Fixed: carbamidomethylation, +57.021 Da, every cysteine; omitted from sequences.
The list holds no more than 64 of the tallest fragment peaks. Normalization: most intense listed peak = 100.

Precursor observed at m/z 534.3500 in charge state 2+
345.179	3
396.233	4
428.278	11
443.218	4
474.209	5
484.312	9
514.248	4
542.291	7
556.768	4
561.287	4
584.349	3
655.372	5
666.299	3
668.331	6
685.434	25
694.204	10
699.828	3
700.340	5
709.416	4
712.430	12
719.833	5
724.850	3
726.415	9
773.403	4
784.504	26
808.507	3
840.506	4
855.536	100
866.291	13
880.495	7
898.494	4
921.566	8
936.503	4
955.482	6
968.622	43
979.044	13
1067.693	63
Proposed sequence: VLAVTRPALK (prob. 0.99)
Modified residues: none
Chemical formula: C49H90N14O12
Monoisotopic mass: 1066.6863 Da
Error: -0.8 ppm
Matched intensity: 63%
Bond coverage: 6 of 9
Protein: 4-hydroxy-tetrahydrodipicolinate synthase (P43SY_001652, A0AAD5LBJ8)
Protein positions: 213-222
Assigned peaks:
345.179	3 = ?
396.233	4 = ?
428.278	11 = y8++
443.218	4 = ?
474.209	5 = ?
484.312	9 = b5
514.248	4 = ?
542.291	7 = ?
556.768	4 = ?
561.287	4 = ?
584.349	3 = ?
655.372	5 = ?
666.299	3 = ?
668.331	6 = ?
685.434	25 = y6
694.204	10 = ?
699.828	3 = ?
700.340	5 = ?
709.416	4 = ?
712.430	12 = ?
719.833	5 = ?
724.850	3 = ?
726.415	9 = ?
773.403	4 = ?
784.504	26 = y7
808.507	3 = b8
840.506	4 = ?
855.536	100 = y8
866.291	13 = ?
880.495	7 = ?
898.494	4 = ?
921.566	8 = ?
936.503	4 = ?
955.482	6 = ?
968.622	43 = y9
979.044	13 = ?
1067.693	63 = precursor

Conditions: Sample: Pythium sp. PV So7. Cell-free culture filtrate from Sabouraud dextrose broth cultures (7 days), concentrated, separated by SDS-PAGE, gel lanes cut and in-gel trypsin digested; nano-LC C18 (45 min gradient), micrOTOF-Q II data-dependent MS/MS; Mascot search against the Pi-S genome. Conditions of this sample: strain: Pi-S; material: cell-free culture filtrate; medium: Sabouraud dextrose broth; time: 7 days; treatment: 25 °C (ambient temperature). Digestion enzyme: trypsin. The peptides were measured on Bruker Daltonics micrOTOF series.